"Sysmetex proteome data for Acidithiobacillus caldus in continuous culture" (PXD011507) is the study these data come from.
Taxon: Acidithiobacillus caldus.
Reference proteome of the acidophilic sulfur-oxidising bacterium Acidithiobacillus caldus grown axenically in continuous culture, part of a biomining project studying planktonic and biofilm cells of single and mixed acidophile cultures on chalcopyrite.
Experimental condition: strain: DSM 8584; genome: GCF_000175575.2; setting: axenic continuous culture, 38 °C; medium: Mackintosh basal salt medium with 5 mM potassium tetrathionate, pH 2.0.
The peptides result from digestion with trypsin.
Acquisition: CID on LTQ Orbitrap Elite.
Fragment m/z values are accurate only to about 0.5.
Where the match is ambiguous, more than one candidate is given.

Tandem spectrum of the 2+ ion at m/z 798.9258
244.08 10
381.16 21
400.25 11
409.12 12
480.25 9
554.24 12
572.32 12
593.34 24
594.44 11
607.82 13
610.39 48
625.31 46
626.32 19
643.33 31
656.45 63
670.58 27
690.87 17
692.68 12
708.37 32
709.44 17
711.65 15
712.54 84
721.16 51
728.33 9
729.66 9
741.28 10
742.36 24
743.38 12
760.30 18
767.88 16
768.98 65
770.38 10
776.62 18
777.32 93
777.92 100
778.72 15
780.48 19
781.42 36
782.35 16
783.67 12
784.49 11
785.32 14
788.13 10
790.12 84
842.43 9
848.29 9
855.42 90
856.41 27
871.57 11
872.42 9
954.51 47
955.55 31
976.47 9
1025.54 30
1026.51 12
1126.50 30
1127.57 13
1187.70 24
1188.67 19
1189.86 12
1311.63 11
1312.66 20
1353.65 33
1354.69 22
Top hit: (+43.01)-LQGETAVFDIVHPK 80% or something else 20%
Measured neutral mass: 1595.837 Da
Peak assignments: 855.42: y7, 790.12: precursor-H2O^2, 721.16: y13^2, 954.51: y8, 625.31: b6-H2O, 1353.65: b12, 708.37: y6, 643.33: b6, 955.55: y8 13C, 1126.50: y10, 1025.54: y9, 856.41: y7 13C, 742.36: b7, 593.34: y5, 1354.69: b12 13C, 381.16: y3, 1312.66: y12, 709.44: y6 13C, 1127.57: y10 13C, 572.32: b5, 1026.51: y9 13C, 554.24: b5-H2O, 743.38: b7 13C, 594.44: y5 13C, 244.08: y2, 480.25: y4, 976.47: a9